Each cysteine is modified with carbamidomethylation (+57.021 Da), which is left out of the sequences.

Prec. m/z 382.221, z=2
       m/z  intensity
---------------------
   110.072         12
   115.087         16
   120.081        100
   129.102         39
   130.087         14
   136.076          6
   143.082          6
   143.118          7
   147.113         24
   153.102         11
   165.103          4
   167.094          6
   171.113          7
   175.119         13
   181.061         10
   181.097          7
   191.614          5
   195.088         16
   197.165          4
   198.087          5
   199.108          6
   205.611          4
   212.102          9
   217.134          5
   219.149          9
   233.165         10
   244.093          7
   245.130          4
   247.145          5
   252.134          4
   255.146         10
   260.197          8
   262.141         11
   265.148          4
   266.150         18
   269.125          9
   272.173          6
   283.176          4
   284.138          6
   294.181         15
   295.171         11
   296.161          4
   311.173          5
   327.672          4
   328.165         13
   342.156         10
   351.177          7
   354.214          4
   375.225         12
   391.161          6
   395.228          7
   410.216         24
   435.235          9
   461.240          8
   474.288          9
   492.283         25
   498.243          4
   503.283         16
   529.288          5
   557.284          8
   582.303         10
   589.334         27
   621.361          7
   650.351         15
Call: AAFVLDK (high, 98%)
PTMs: none
Calculated monoisotopic mass: 762.4276 Da
Backbone bonds with an ion: 5 of 6
From protein: Ferrous iron transport protein B (VC_2077, Q9KQC3)
Protein positions: 373-379
Organism: Vibrio cholerae
Measured neutral mass: 762.427 Da
What each peak is:
mz,ion
120.081,immonium F
129.102,y1-18
147.113,y1
115.087,a2
130.087,y1-17
375.225,y3
262.141,y2
474.288,y4
621.361,y5
143.082,b2
Probably co-isolated: SKGHFPPTFK [z=3] - y2 294.181, y3 395.228, b4 410.216, y4 492.283, b5 557.284, y5 589.334

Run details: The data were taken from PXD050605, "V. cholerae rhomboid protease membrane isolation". Origin (species): Vibrio cholerae O1 biovar El Tor str. N16961. Recorded for this sample: strain: N16961; material: membrane fraction; fraction: gel band 10. Proteins were cut into peptides with trypsin. The instrument was Orbitrap Fusion Lumos.